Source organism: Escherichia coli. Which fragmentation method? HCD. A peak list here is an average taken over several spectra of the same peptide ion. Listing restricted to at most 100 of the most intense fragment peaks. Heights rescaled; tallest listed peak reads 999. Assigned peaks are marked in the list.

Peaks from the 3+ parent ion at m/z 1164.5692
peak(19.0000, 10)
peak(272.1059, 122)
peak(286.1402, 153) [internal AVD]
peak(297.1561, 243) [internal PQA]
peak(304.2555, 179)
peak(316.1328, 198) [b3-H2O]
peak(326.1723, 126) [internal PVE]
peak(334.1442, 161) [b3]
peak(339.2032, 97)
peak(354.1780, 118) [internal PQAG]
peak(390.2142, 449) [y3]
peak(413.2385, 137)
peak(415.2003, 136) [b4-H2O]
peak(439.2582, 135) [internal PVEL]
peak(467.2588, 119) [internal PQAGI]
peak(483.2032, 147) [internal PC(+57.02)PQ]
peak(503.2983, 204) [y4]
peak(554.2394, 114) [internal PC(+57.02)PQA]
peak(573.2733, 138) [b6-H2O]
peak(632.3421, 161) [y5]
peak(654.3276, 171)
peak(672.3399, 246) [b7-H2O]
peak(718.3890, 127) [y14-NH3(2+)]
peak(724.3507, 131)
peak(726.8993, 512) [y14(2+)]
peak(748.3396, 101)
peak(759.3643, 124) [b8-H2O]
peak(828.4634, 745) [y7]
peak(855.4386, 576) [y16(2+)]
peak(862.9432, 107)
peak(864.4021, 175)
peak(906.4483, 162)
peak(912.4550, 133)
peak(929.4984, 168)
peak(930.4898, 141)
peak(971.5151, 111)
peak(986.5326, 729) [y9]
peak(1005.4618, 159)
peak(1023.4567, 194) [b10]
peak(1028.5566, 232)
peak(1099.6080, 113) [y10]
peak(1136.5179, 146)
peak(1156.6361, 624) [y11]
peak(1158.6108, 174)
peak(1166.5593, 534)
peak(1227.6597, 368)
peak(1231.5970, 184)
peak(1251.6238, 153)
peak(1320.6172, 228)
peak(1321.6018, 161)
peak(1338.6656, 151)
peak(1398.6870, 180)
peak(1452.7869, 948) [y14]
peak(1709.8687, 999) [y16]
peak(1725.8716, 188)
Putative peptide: TMTVGTVSMDM(+15.99)LAVDLTPC(+57.02)PQAGIGTPVELWGK
Confidence in the match: favoured
Other candidates: TMTVGTVSM(+15.99)DMLAVDLTPC(+57.02)PQAGIGTPVELWGK - outside chance
The site of the modification is ambiguous.
From protein: Alanine racemase, catabolic (dadX, P29012); Species: Escherichia coli